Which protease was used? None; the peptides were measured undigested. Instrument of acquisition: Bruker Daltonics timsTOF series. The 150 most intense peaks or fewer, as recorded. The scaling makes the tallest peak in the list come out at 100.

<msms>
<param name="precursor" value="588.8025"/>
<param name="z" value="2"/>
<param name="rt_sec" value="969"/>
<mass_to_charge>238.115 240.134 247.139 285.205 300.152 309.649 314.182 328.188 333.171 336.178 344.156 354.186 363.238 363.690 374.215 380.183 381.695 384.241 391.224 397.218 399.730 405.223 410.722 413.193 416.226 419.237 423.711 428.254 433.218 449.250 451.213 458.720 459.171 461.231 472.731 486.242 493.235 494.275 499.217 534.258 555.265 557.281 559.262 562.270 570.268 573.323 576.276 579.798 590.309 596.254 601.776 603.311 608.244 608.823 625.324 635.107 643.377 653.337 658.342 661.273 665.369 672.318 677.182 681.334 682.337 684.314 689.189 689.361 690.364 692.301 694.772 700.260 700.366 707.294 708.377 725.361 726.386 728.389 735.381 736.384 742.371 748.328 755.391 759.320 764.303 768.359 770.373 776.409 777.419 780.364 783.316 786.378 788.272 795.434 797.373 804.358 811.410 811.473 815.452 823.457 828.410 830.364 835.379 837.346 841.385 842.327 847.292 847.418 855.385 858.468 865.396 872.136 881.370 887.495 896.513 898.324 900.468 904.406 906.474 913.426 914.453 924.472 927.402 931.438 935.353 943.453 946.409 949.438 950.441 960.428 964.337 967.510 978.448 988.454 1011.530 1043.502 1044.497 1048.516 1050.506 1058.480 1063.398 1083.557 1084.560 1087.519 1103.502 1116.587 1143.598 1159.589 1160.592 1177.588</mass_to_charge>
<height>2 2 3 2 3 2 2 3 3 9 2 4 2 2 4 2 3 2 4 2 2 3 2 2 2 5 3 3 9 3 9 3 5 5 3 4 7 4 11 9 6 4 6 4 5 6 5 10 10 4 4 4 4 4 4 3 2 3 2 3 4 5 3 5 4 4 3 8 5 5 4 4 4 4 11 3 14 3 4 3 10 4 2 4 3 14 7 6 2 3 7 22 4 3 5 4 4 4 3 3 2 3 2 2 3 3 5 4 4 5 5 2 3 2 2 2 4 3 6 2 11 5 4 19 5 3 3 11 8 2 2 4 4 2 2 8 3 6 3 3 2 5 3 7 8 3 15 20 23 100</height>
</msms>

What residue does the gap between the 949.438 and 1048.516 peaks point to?
That is a gap of 99.078, so it matches valine (V) (residue mass 99.068).

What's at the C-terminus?
Phenylalanine (F).

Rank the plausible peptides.
KVYPHTPTSF (prob. 99%)

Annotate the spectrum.
* 300.152 = TPT internal
* 363.238 = a3
* 363.690 = b6++
* 374.215 = b3-NH3
* 391.224 = b3
* 433.218 = y4-H2O
* 451.213 = y4
* 499.217 = YPHT internal
* 534.258 = y5-H2O
* 579.798 = precursor-H2O++
* 625.324 = b5
* 708.377 = b6-H2O
* 726.386 = b6
* 768.359 = y7-H2O
* 786.378 = y7
* 795.434 = a7
* 823.457 = b7
* 906.474 = b8-H2O
* 924.472 = b8
* 931.438 = y8-H2O
* 949.438 = y8
* 950.441 = y8 13C
* 1011.530 = b9
* 1048.516 = y9

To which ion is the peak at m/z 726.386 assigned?
m/z 726.386: b6, the first 6 residues (KVYPHT), charge 1+.

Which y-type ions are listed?
y4, y7, y8 and y9.

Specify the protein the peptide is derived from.
Leukemia inhibitory factor receptor (LIFR, P42702), residues 430 to 439.

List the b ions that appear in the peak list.
b3, b5, b6, b7, b8 and b9.